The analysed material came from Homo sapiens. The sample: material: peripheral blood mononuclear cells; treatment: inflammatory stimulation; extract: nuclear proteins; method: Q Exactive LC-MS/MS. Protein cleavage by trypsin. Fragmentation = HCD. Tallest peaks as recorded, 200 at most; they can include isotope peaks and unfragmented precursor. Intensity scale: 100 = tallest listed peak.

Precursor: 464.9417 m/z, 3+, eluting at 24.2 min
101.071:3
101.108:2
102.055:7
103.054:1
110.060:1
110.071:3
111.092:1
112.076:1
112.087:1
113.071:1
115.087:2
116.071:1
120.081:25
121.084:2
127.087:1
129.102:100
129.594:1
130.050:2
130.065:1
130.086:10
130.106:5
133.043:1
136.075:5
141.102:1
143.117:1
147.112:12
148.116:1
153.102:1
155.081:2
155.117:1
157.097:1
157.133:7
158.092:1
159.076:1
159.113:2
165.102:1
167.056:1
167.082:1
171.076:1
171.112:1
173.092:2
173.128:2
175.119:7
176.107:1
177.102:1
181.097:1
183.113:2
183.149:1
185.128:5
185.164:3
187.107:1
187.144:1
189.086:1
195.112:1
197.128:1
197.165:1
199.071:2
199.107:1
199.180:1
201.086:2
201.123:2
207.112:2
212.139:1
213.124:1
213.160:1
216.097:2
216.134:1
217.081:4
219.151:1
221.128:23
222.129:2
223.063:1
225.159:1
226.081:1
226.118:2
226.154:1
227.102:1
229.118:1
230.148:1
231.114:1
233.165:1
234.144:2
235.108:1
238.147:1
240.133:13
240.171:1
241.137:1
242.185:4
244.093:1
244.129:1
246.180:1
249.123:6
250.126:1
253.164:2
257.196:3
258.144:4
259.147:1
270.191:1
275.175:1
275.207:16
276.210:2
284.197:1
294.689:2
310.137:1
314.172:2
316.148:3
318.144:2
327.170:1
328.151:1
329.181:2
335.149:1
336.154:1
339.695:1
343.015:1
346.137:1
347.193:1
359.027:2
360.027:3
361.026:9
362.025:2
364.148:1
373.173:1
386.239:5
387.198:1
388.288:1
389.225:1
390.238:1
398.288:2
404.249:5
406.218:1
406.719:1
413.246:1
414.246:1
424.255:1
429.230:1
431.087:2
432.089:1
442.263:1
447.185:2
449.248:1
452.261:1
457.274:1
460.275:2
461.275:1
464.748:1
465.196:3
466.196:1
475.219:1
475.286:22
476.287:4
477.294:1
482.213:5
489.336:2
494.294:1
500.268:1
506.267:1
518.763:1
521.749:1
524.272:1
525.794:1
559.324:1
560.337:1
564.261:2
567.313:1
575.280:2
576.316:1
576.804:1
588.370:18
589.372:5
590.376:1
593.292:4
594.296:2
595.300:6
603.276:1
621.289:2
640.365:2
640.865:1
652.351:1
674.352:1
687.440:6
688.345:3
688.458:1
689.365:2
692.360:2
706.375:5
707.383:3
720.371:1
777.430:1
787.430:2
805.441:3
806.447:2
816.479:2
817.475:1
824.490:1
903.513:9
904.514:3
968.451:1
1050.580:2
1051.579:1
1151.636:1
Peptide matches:
1. IKTFSEVLAEKK, probability 0.99
Modifications: none
Protein: Zinc finger CCCH domain-containing protein 11A (ZC3H11A, O75152)
Organism: Homo sapiens
Precursor neutral mass: 1391.803 Da
Stretches of unproven order: none
Peak identities: imm K (101.108) | imm E (102.055) | imm F (120.081) | imm F isotope (121.084) | y1-H2O (129.102) | y2-NH3^2 (129.594) | y1-NH3 (130.086) | y1 (147.112) | y1 isotope (148.116) | b2-NH3 (225.159) | y4^2 (238.147) | b2 (242.185) | y2-H2O (257.196) | y2 (275.207) | y2 isotope (276.210) | internal-VLA (284.197) | y5^2 (294.689) | internal-LAE (314.172) | internal-SEV (316.148) | internal-TFS-H2O (318.144) | internal-AEK (329.181) | internal-TFS (336.154) | internal-FSE-H2O (346.137) | internal-FSE (364.148) | y3-H2O (386.239) | y3 (404.249) | internal-SEVL (429.230) | internal-LAEK (442.263) | y8^2 (452.261) | y4-H2O (457.274) | internal-TFSE (465.196) | internal-TFSE isotope (466.196) | y4 (475.286) | y4 isotope (476.287) | y4 2nd isotope (477.294) | y9^2 (525.794) | b5-H2O (559.324) | y10-H2O^2 (567.313) | y10^2 (576.316) | y5 (588.370) | y5 isotope (589.372) | y5 2nd isotope (590.376) | y11^2 (640.365) | y11^2 isotope (640.865) | y6 (687.440) | b6 (706.375) | b6 isotope (707.383) | b7-H2O (787.430) | b7 (805.441) | b7 isotope (806.447) | y7 (816.479) | y7 isotope (817.475) | y8 (903.513) | y8 isotope (904.514) | y9 (1050.580) | y9 isotope (1051.579) | y10 (1151.636)